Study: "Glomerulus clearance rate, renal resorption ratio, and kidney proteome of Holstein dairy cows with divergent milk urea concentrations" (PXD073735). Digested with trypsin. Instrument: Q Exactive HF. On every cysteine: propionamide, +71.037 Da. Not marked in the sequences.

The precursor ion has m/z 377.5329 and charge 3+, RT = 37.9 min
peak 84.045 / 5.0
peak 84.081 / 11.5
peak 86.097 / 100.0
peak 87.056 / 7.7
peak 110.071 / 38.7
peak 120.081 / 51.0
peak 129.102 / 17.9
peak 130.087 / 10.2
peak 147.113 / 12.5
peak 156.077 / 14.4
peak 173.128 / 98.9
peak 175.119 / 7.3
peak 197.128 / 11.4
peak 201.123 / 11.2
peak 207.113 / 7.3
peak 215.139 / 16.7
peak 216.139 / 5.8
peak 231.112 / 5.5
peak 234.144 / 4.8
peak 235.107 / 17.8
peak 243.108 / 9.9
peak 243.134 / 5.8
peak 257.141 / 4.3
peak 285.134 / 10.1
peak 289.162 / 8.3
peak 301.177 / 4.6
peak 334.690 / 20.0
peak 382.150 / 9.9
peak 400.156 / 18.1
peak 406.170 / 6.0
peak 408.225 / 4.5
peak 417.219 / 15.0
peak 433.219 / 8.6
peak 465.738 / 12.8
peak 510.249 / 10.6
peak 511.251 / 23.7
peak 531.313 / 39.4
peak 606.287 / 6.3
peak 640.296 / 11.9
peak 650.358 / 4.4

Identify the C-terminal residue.
The residue is lysine (K).

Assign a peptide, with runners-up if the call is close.
#1 SLDFHPVTSK - 0.99

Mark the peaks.
84.08 [immonium K-NH3], 86.10 [immonium L/I], 110.07 [immonium H], 120.08 [immonium F], 129.10 [y1-H2O], 130.09 [y1-NH3], 147.11 [y1], 173.13 [a2], 197.13 [PV internal], 201.12 [b2], 234.14 [y2], 257.14 [FH-CO internal], 285.13 [FH internal], 334.69 [y6²⁺], 408.23 [y7²⁺], 465.74 [y8²⁺], 531.31 [y5], 650.36 [y6-H2O]

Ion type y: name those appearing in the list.
y1, y2, y5, y6, y7 and y8.

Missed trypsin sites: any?
Missed cleavages: none.